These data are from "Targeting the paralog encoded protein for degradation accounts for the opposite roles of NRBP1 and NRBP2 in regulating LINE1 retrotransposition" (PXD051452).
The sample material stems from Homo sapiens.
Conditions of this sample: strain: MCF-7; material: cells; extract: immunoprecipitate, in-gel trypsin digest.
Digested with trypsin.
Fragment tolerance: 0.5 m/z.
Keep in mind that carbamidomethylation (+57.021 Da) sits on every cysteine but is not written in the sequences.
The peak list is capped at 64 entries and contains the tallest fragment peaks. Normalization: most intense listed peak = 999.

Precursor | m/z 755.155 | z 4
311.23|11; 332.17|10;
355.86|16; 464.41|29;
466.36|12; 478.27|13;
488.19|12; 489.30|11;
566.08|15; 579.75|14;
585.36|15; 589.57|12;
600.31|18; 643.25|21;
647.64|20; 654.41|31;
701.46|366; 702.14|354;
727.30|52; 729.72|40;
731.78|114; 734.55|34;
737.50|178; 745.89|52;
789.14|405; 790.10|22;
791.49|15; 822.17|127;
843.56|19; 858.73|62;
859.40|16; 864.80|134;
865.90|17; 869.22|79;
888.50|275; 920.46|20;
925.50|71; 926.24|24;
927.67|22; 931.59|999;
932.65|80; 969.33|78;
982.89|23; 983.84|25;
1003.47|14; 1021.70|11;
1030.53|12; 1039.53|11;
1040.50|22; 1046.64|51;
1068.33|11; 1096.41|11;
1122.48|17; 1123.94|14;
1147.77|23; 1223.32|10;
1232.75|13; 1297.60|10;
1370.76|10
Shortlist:
- LLEAQVATGGIIDPTSHHHLPM[Oxidation]PVAIQR (0.99)
Mods: oxidation on M22
Molecular formula: C133H217N39O39S
Calculated mass: 3016.5917 Da
Matched intensity: 54%
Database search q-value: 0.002
Protein match: Epiplakin (EPPK1, P58107)
Protein positions: 1039-1066
Stretches of unproven order: A7-I11, I12-D13, P14-H19, P21-R28
Fragment annotation: y26+++ 931.59; y22+++ 789.14; y25+++ 888.50; y24+++ 864.80; y23+++ 822.17; y20+++ or b15-H2O++ 731.78; y15++ 869.22; b6 654.41; y8++ 464.41; y17++ 982.89; y9 1040.50; y8 927.67